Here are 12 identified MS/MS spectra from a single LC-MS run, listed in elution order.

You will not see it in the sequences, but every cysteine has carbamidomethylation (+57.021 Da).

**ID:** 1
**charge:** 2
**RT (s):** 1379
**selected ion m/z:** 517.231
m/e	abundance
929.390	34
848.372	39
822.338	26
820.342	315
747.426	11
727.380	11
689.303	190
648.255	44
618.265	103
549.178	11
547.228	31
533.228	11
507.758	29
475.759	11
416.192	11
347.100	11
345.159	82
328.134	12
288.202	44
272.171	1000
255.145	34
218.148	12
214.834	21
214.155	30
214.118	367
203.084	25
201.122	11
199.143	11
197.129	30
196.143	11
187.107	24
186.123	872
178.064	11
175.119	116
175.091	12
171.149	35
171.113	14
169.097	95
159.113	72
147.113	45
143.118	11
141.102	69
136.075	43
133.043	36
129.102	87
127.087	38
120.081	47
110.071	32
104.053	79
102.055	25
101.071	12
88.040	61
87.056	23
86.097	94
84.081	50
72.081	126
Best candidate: NVMAACDPR, 0.99
PTMs: only the fixed ones | From protein: Tubulin beta chain (100113958, A0A7M7LMH5)
Peak identities:
  175.119 y1 +R
  272.171 y2 +P
  547.228 y4 +CD
  618.265 y5 +A
  689.303 y6 +A
  820.342 y7 +M
  214.118 b2 +NV
  345.159 b3 +M
  416.192 b4 +A
  255.145 y2-NH3
  328.134 b3-NH3
  87.056 a1
  186.123 a2
  175.091 internal-MA-CO
  203.084 internal-MA
  347.100 internal-ACD
  72.081 Imm-V
  88.040 Imm-D
  104.053 Imm-M
  133.043 Imm-C(cam)

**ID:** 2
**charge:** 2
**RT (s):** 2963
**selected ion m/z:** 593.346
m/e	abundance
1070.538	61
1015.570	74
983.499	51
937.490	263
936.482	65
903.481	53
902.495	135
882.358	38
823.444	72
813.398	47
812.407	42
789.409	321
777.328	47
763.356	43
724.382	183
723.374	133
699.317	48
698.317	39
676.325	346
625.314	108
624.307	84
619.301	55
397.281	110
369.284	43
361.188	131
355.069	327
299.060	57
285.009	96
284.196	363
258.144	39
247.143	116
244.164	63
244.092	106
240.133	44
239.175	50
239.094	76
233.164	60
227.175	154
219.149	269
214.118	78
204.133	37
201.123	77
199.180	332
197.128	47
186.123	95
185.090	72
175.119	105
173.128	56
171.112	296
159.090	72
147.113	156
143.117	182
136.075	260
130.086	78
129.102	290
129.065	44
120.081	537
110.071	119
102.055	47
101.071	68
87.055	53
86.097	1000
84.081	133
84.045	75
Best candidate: AVLLIGEQGTGK, 0.99
PTMs: none | From protein: AAA+ ATPase domain-containing protein (A0A7M7H7B5)
Peak identities:
  147.113 y1 +K
  204.133 y2 +G
  619.301 y6
  676.325 y7 +G
  789.409 y8 +I
  902.495 y9 +L
  1015.570 y10 +L
  171.112 b2 +AV
  284.196 b3 +L
  397.281 b4 +L
  129.102 y1-H2O
  130.086 y1-NH3
  186.123 y2-H2O
  143.117 a2
  369.284 a4
  84.045 Imm-E-H2O
  84.081 Imm-K-NH3
  86.097 Imm-L/I
  101.071 Imm-Q
  102.055 Imm-E
Another precursor seems to contribute: FVNVVQTYGR, 2+, precursor 591.82. Ions: y1 175.119, b2 247.143, b3 361.188, y5 624.307, y6 723.374, y8 936.482

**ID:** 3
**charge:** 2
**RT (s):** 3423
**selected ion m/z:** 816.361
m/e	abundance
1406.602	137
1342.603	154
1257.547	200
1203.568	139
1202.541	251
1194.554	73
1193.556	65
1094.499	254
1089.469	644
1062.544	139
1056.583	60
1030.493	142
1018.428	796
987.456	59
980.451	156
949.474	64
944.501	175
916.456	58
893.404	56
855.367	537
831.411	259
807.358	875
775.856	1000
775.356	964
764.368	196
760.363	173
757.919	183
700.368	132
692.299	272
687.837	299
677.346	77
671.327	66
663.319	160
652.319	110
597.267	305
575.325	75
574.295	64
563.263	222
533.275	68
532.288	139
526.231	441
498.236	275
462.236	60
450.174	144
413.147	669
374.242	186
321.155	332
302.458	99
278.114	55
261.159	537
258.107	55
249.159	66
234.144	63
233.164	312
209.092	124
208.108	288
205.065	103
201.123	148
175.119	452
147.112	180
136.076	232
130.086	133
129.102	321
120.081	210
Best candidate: QPGM[Oxidation]LAYYEICDR, 0.99
PTMs: oxidation on M4 | From protein: Chitinase (A0A7M7QHC3)
Peak identities:
  175.119 y1 +R
  450.174 y3 +CD
  563.263 y4 +I
  692.299 y5 +E
  855.367 y6 +Y
  1018.428 y7 +Y
  1089.469 y8 +A
  1202.541 y9 +L
  1406.602 y11 +GM[Oxidation]
  1342.603 b11
  208.108 b2-H2O
  209.092 b2-NH3
  413.147 b4-NH3
  526.231 b5-NH3
  597.267 b6-NH3
  807.358 parent-H2O++
  205.065 internal-GM[Oxidation]
  136.076 Imm-Y

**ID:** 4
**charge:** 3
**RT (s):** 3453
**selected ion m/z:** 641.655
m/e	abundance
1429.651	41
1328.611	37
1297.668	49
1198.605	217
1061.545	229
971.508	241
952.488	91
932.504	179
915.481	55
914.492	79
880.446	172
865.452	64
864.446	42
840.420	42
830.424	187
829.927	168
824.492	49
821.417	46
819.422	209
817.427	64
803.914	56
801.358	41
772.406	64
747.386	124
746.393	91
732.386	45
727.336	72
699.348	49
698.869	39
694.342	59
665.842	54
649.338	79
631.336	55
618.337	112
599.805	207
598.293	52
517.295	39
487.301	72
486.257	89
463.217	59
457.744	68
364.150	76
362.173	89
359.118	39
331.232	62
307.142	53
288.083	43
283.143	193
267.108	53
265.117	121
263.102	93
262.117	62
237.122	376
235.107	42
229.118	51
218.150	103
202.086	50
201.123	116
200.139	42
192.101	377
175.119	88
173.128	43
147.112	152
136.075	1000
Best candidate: YTDFVVHEISTNGEIAK, 0.99
PTMs: none | From protein: Pseudouridylate synthase 7 homolog (A0A7M7G4L4)
Peak identities:
  147.112 y1 +K
  218.150 y2 +A
  331.232 y3 +I
  517.295 y5 +GE
  631.336 y6 +N
  732.386 y7 +T
  819.422 y8 +S
  932.504 y9 +I
  1061.545 y10 +E
  1198.605 y11 +H
  599.805 y11++
  1297.668 y12 +V
  649.338 y12++
  698.869 y13++ +V
  772.406 y14++ +F
  829.927 y15++ +D
  880.446 y16++ +T
  265.117 b2 +YT
  200.139 y2-H2O
  201.123 y2-NH3
  914.492 y9-H2O
  915.481 y9-NH3
  457.744 y9-H2O++
  821.417 y15-NH3++
  237.122 a2
  235.107 internal-DF-CO
  263.102 internal-DF
  267.108 internal-HE
  364.150 internal-TDF
  463.217 internal-TDFV
  136.075 Imm-Y
  830.424 y15++ isotope

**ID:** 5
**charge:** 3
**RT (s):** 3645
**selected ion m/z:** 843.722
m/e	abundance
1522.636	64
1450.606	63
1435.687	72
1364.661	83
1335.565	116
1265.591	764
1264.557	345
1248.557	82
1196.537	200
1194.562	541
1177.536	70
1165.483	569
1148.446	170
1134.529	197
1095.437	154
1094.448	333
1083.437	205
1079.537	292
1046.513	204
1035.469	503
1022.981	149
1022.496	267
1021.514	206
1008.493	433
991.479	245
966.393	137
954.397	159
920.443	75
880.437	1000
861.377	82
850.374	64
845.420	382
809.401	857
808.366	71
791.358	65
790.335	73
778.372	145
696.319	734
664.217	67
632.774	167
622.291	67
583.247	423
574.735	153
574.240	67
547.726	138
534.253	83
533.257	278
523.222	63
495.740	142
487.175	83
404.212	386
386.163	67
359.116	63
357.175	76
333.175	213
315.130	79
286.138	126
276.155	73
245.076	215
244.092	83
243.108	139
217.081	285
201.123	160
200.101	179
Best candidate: DENQGVDHAQAVADAQALYEAGEK, 0.99
PTMs: none | From protein: Annexin (100113651, A0A7M7GD71)
Peak identities:
  276.155 y2 +EK
  333.175 y3 +G
  404.212 y4 +A
  533.257 y5 +E
  696.319 y6 +Y
  809.401 y7 +L
  880.437 y8 +A
  1008.493 y9 +Q
  1079.537 y10 +A
  1194.562 y11 +D
  1265.591 y12 +A
  1364.661 y13 +V
  1435.687 y14 +A
  245.076 b2 +DE
  359.116 b3 +N
  487.175 b4 +Q
  966.393 b9
  1094.448 b10 +Q
  547.726 b10++
  1165.483 b11 +A
  583.247 b11++
  1264.557 b12 +V
  632.774 b12++
  1450.606 b14 +AD
  991.479 y9-NH3
  495.740 y9-H2O++
  1177.536 y11-NH3
  1248.557 y12-NH3
  1134.529 y22-NH3++
  1148.446 b11-NH3
  574.240 b11-H2O++
  574.735 b11-NH3++
  217.081 a2
  200.101 internal-AQ
  243.108 internal-NQ
  244.092 internal-EN
  286.138 internal-VAD
  315.130 internal-DAQ
  357.175 internal-AVAD
  386.163 internal-ADAQ

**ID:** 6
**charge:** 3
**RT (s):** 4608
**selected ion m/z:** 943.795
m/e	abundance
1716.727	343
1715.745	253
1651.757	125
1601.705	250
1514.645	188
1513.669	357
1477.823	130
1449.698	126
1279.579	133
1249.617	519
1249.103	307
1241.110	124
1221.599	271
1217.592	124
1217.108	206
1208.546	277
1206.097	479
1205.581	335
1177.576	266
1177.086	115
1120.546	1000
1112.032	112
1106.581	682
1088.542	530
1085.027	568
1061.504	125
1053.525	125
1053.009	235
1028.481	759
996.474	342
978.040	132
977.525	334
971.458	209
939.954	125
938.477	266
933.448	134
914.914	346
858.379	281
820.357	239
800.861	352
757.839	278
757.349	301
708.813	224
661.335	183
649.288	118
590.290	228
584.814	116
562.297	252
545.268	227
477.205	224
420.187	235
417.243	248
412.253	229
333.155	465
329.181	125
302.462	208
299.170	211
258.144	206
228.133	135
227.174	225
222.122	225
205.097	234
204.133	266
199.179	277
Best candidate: FGQSGIAINLIDSPHAM[Oxidation]QLCQDIER, 0.99
PTMs: oxidation on M17 | From protein: RNA helicase (A0A7M7QBS9)
Peak identities:
  417.243 y3 +IER
  820.357 y6 +CQD
  933.448 y7 +L
  1061.504 y8 +Q
  1208.546 y9 +M[Oxidation]
  1279.579 y10 +A
  708.813 y11++ +H
  1513.669 y12 +P
  757.349 y12++
  800.861 y13++ +S
  1715.745 y14 +D
  858.379 y14++
  914.914 y15++ +I
  971.458 y16++ +L
  1028.481 y17++ +N
  1085.027 y18++ +I
  1120.546 y19++ +A
  1177.086 y20++ +I
  1205.581 y21++ +G
  1249.103 y22++ +S
  205.097 b2 +FG
  333.155 b3 +Q
  420.187 b4 +S
  477.205 b5 +G
  590.290 b6 +I
  661.335 b7 +A
  1651.757 y14-CH4SO
  1088.542 y19-CH4SO++
  1112.032 y19-NH3++
  1217.108 y22-CH4SO++
  939.954 b18-H2O++
  562.297 a6
  199.179 internal-LI-CO
  227.174 internal-LI
  228.133 internal-IN
  258.144 internal-SGI
  299.170 internal-AIN
  329.181 internal-SGIA
  412.253 internal-IAIN

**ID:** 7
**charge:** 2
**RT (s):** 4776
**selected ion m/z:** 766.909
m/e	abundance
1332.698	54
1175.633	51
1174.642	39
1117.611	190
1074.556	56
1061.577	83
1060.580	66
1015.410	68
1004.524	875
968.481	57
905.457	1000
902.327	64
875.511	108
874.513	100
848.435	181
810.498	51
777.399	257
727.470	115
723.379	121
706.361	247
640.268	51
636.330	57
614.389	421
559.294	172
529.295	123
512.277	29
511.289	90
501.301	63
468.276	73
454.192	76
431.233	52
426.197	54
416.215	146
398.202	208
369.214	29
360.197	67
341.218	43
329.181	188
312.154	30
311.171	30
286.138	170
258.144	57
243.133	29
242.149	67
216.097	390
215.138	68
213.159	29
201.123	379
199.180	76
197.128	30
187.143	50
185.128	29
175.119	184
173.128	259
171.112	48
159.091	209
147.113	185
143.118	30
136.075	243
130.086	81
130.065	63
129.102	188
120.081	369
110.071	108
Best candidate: SISQIVGAAFGAAGQR, 0.85; SIQSIVGAAFGAAGQR, 0.10
PTMs: none
Peak identities for the first candidate:
  175.119 y1 +R
  360.197 y3 +GQ
  431.233 y4 +A
  559.294 y6 +GA
  706.361 y7 +F
  777.399 y8 +A
  848.435 y9 +A
  905.457 y10 +G
  1004.524 y11 +V
  1117.611 y12 +I
  1332.698 y14 +SQ
  201.123 b2 +SI
  416.215 b4 +SQ
  529.295 b5 +I
  398.202 b4-H2O
  511.289 b5-H2O
  173.128 a2
  501.301 a5
  213.159 internal-IV
  216.097 internal-SQ
  242.149 internal-QI
  311.171 internal-ISQ-H2O
  329.181 internal-ISQ
  341.218 internal-QIV
  120.081 Imm-F

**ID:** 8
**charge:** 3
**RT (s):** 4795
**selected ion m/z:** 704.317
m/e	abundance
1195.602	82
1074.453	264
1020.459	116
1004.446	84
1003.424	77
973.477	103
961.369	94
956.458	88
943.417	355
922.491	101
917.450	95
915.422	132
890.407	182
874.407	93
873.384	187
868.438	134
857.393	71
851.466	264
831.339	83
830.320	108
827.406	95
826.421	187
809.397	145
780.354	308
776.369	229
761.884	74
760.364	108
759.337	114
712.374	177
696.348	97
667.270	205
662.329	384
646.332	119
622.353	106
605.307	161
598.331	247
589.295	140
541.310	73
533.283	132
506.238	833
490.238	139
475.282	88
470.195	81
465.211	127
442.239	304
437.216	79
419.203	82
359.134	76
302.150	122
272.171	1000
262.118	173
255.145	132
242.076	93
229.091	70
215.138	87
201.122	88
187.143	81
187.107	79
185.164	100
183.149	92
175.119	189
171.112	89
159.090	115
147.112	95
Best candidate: LPGFYSDYMFNNGVSM[Oxidation]PR, 0.99
PTMs: oxidation on M16 | From protein: Uncharacterized protein (A0A7M7TCF4)
Peak identities:
  175.119 y1 +R
  272.171 y2 +P
  419.203 y3 +M[Oxidation]
  506.238 y4 +S
  605.307 y5 +V
  662.329 y6 +G
  776.369 y7 +N
  890.407 y8 +N
  780.354 b7
  943.417 b8 +Y
  1074.453 b9 +M
  255.145 y2-NH3
  442.239 y4-CH4SO
  541.310 y5-CH4SO
  598.331 y6-CH4SO
  712.374 y7-CH4SO
  759.337 y7-NH3
  873.384 y8-NH3
  973.477 y9-CH4SO
  1020.459 y9-NH3
  183.149 a2
  915.422 a8
  187.107 internal-VS
  229.091 internal-NN
  262.118 internal-FN
  302.150 internal-PGF
  465.211 internal-PGFY
  667.270 internal-PGFYSD

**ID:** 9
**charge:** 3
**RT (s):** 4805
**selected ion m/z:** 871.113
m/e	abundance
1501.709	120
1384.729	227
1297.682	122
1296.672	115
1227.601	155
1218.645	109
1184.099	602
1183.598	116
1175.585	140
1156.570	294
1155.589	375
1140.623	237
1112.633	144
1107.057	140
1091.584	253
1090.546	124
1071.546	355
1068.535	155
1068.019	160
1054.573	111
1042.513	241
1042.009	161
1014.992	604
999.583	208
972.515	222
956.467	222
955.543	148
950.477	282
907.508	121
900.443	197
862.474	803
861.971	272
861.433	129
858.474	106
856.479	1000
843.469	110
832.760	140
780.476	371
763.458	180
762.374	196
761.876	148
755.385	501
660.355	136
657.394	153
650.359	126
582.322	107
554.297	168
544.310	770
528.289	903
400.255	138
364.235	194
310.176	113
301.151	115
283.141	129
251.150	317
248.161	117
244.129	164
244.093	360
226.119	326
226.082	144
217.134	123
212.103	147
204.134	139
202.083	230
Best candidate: ENWPNIKPTM[Oxidation]PFGQVPVLEVDGK, 0.90; DKGPAIETYIGFIENYRDPAGQR with an M+1 precursor, 0.05
PTMs: oxidation on M10 | From protein: glutathione transferase (100115049, A0A7M6US12)
Peak identities for the first candidate:
  204.134 y2 +GK
  660.355 y6
  856.479 y8 +PV
  955.543 y9 +V
  1140.623 y11 +GQ
  1384.729 y13 +PF
  1091.584 y20++
  244.093 b2 +EN
  1227.601 b10
  301.151 y3-H2O
  226.082 b2-H2O

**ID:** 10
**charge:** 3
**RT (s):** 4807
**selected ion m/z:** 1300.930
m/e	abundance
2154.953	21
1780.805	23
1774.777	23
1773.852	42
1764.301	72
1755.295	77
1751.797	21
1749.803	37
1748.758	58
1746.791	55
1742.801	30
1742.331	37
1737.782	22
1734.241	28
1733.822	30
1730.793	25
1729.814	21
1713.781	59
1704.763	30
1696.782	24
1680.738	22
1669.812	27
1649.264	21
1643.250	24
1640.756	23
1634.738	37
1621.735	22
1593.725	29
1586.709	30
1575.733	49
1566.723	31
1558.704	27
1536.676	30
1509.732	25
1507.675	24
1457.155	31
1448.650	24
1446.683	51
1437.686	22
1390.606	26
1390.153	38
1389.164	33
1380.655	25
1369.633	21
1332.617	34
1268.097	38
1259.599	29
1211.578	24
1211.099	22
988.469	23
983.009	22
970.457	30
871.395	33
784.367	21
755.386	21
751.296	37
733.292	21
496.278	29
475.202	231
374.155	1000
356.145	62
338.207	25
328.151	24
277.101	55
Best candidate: EILGTCQSVGCTVEGRPPHDIIDEINSGDFETPEE, 0.90
PTMs: only the fixed ones | From protein: Large ribosomal subunit protein uL11 (100117287, A0A7M7GFI7)
Peak identities:
  277.101 y2 +EE
  374.155 y3 +P
  475.202 y4 +T
  1457.155 y26++
  988.469 b9
  1268.097 b23++
  1332.617 b24++ +E
  1389.164 b25++ +I
  1575.733 b29++
  1649.264 b30++ +F
  1713.781 b31++ +E
  1764.301 b32++ +T
  356.145 y3-H2O
  733.292 y6-H2O
  1448.650 y26-NH3++
  338.207 b3-H2O
  496.278 b5-H2O
  784.367 b7-H2O
  871.395 b8-H2O
  970.457 b9-H2O
  1729.814 b16-H2O
  1730.793 b16-NH3
  1259.599 b23-NH3++
  1380.655 b25-NH3++
  1437.686 b26-NH3++
  1566.723 b29-H2O++
  1640.756 b30-NH3++
  1704.763 b31-H2O++
  1755.295 b32-H2O++
  328.151 internal-ETP

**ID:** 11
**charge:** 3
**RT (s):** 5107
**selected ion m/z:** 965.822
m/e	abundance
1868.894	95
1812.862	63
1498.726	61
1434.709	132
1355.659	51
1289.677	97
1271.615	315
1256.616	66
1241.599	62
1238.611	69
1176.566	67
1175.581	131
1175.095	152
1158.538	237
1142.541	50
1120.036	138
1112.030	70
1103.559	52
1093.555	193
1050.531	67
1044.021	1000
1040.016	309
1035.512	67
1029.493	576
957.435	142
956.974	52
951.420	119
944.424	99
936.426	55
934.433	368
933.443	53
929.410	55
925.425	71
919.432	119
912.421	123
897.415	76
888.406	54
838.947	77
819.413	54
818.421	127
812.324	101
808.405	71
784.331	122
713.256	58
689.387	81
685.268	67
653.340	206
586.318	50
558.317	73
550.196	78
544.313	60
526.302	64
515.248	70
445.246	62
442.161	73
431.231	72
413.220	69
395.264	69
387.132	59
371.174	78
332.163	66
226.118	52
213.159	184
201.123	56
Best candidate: IVMSLLCPIGPESNILEPNEMFVHR, 0.90
PTMs: only the fixed ones
Peak identities:
  558.317 y4
  1029.493 y8
  515.248 y8++
  1158.538 y9 +E
  1271.615 y10 +L
  1498.726 y12 +NI
  1868.894 y16
  1040.016 y18++ +PI
  1120.036 y19++ +C
  1176.566 y20++ +L
  213.159 b2 +IV
  431.231 b4 +MS
  544.313 b5 +L
  413.220 b4-H2O
  526.302 b5-H2O
  332.163 internal-MSL
  371.174 internal-LCP
  445.246 internal-MSLL

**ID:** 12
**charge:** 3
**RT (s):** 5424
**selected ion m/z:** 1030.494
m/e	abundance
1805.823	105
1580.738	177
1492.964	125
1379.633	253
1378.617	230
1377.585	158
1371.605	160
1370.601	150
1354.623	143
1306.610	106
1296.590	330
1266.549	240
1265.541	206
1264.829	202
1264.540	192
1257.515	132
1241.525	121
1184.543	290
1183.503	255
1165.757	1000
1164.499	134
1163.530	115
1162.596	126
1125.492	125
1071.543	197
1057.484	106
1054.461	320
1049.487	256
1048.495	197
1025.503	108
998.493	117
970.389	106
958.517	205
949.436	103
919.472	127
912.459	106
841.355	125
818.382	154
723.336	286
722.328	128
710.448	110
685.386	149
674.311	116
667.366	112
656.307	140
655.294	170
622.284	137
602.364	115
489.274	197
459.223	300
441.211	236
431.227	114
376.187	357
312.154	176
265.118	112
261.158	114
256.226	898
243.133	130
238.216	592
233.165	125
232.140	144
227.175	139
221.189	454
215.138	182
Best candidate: [Gln->pyro-Glu]-QISFYTPEGLNYLGNIIEGNCDSFNIK, 0.90
PTMs: cyclisation to pyroglutamate on the N-terminus
Peak identities:
  261.158 y4++
  1054.461 y9
  1183.503 y10 +E
  1296.590 y11 +I
  1580.738 y14 +GNI
  312.154 b3 +[Gln->pyro-Glu]-QIS
  459.223 b4 +F
  622.284 b5 +Y
  723.336 b6 +T
  949.436 b8 +PE
  441.211 b4-H2O
  1378.617 b12-H2O
  431.227 a4
  674.311 internal-PEGLNY

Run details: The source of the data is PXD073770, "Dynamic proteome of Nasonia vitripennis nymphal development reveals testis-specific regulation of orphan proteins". The biological material was derived from Nasonia vitripennis. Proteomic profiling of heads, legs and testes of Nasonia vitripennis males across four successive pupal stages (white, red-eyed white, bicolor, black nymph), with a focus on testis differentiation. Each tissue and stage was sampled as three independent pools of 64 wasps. The sample was digested using trypsin. Data were collected on Q Exactive HF.